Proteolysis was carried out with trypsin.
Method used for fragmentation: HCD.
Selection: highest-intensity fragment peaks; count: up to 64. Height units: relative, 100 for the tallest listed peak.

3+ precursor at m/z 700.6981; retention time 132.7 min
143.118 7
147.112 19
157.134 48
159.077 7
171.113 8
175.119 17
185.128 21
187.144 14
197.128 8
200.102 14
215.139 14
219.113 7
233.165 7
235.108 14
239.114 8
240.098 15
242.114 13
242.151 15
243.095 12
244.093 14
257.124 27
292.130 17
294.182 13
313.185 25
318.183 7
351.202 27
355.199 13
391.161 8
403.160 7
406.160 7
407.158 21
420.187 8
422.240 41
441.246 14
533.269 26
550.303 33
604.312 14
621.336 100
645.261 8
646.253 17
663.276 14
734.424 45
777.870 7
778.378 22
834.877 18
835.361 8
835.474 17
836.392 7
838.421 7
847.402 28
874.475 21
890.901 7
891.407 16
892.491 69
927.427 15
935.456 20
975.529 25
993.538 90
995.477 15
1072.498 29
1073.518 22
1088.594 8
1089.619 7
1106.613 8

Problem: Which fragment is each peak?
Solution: 621.336 -> y6, 993.538 -> y10, 892.491 -> y9, 157.134 -> a2, 734.424 -> y7, 422.240 -> y4, 550.303 -> y5, 847.402 -> b7, 257.124 -> internal-QQ, 351.202 -> y3, 533.269 -> y5-NH3, 313.185 -> b3, 975.529 -> y10-H2O, 407.158 -> internal-YQD, 874.475 -> y9-H2O, 185.128 -> b2, 147.112 -> y1, 292.130 -> internal-QY, 835.474 -> y8, 242.151 -> internal-IQ, 200.102 -> internal-AQ, 441.246 -> b4, 187.144 -> internal-LT-CO, 244.093 -> internal-QD, 604.312 -> b5, 215.139 -> internal-LT, 294.182 -> y2, 197.128 -> internal-LT-H2O, 420.187 -> internal-QQY, 1088.594 -> y11-H2O, 391.161 -> internal-QDF, 1106.613 -> y11, 159.077 -> internal-TG

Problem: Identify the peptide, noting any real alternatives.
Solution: AIQQYQDFLTGTLAQAGFK
Posterior probability: 99%